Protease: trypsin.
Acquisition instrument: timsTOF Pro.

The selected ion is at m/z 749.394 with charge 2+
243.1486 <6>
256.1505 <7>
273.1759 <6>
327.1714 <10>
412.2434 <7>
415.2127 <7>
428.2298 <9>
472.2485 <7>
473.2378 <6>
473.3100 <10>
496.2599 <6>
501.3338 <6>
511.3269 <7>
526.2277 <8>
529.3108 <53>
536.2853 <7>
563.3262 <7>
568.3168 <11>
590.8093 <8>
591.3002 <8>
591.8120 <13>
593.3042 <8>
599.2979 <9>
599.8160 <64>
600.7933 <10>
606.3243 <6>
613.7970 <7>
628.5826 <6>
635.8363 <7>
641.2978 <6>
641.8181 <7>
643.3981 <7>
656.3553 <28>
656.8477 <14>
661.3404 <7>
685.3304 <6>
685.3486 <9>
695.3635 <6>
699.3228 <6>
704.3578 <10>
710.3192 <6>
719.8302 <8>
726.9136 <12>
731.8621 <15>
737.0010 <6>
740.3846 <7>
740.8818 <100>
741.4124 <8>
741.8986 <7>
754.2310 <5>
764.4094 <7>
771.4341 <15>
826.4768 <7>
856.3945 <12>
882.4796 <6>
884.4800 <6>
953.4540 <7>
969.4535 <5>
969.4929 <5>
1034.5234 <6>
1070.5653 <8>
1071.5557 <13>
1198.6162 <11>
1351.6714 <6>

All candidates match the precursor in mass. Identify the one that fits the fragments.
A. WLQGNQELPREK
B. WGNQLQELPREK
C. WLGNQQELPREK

Result: A, WLQGNQELPREK. b and y ions that find a matching peak: 11 for A, 7 for B and 9 for C.

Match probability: 99%
Peak assignments: b(3) at 428.2298; y(4) at 529.3108; y(10)-H2O^2+ at 590.8093; y(10)-NH3^2+ at 591.3002; b(5) at 599.2979; y(10)^2+ at 599.8160; y(11)^2+ at 656.3553; b(6)-NH3 at 710.3192; precursor-H2O^2+ at 740.3846; precursor-NH3^2+ at 740.8818; y(6) at 771.4341; b(7) at 856.3945; y(7)-NH3 at 882.4796; b(8) at 969.4929; y(9) at 1070.5653; y(10) at 1198.6162; b(11) at 1351.6714